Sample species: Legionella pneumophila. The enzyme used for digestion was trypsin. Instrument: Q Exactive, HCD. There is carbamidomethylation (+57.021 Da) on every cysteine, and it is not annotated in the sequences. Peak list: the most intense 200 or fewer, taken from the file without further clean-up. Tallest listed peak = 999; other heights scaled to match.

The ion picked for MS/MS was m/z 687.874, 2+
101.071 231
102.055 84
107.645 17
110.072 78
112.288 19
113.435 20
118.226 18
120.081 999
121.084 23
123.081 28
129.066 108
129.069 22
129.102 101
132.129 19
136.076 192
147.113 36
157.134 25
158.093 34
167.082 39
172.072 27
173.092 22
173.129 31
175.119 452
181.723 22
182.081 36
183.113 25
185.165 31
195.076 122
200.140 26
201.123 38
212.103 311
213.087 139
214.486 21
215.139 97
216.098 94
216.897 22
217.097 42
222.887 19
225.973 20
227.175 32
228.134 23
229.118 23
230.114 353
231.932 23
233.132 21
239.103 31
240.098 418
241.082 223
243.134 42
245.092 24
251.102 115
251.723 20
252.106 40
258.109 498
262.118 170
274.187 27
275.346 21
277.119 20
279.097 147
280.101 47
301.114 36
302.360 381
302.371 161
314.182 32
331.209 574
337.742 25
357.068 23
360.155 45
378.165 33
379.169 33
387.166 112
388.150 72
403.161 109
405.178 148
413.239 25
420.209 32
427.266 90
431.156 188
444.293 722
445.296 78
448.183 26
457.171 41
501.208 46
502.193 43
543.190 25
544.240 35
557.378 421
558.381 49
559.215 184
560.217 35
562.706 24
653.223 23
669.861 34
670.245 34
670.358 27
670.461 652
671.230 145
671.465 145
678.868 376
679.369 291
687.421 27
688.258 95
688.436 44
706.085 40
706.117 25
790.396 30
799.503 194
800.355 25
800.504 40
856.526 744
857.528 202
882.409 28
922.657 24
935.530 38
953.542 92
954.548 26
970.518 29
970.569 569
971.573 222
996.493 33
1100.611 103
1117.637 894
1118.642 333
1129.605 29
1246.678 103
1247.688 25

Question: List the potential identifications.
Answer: QEFNGELILGVR
Certainty: 99%

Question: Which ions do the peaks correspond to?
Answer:
  101.07 a1
  102.06 imm(E)
  120.08 imm(F)
  121.08 imm(F) iso1
  158.09 y1-NH3
  172.07 int NG
  175.12 y1
  215.14 int EL-CO
  227.18 int LI
  230.11 a2
  240.10 b2-H2O
  241.08 b2-NH3
  243.13 int EL
  258.11 b2
  262.12 int FN
  274.19 y2
  277.12 int EF
  301.11 int NGE
  314.18 y3-NH3
  331.21 y3
  387.17 b3-H2O
  388.15 b3-NH3
  405.18 b3
  413.24 int GELI
  427.27 y4-NH3
  444.29 y4
  445.30 y4 iso1
  448.18 int EFNG
  501.21 b4-H2O
  502.19 b4-NH3
  557.38 y5
  558.38 y5 iso1
  559.22 b5-NH3
  560.22 b5-NH3 iso1
  670.46 y6
  671.47 y6 iso1
  678.87 prec-H2O^2
  679.37 prec-H2O^2 iso1
  799.50 y7
  800.36 b7-H2O
  800.50 y7 iso1
  856.53 y8
  857.53 y8 iso1
  953.54 y9-NH3
  954.55 y9-NH3 iso1
  970.57 y9
  971.57 y9 iso1
  1100.61 y10-NH3
  1117.64 y10
  1118.64 y10 iso1
  1246.68 y11
  1247.69 y11 iso1

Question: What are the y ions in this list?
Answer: y1, y2, y3, y4, y5, y6, y7, y8, y9, y10 and y11.

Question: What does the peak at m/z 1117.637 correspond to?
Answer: The signal at m/z 1117.637 is annotated y10: the last 10 residues (FNGELILGVR), charge 1+.

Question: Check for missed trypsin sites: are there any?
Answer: Missed sites: 0.

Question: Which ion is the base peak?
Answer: At m/z 120.081: imm(F), corresponding to the immonium ion of phenylalanine.